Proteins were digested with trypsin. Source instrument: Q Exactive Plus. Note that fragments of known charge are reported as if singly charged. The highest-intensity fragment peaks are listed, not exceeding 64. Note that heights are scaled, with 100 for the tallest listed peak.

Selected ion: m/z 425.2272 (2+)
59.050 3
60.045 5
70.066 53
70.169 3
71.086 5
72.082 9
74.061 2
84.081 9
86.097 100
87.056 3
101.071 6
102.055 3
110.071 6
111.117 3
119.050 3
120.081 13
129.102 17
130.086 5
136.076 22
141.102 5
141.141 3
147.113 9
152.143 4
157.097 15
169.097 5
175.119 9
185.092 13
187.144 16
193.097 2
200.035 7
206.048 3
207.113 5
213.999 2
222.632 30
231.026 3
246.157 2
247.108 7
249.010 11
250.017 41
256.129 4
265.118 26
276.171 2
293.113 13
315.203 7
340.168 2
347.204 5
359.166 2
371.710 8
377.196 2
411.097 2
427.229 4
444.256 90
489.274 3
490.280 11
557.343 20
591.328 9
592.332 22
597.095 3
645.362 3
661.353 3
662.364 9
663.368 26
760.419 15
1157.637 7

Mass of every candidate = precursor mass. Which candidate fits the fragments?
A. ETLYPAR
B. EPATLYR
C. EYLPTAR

Candidate C. b and y ions matched in the spectrum: 2 for A, 1 for B and 7 for C.

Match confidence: high
Labelled peaks:
- imm. P, 70.066
- imm. T, 74.061
- imm. L/I, 86.097
- a1+, 102.055
- imm. Y, 136.076
- y1+, 175.119
- y4++, 222.632
- y2+, 246.157
- a2+, 265.118
- b2+, 293.113
- y3+, 347.204
- y4-NH3+, 427.229
- y4+, 444.256
- y5+, 557.343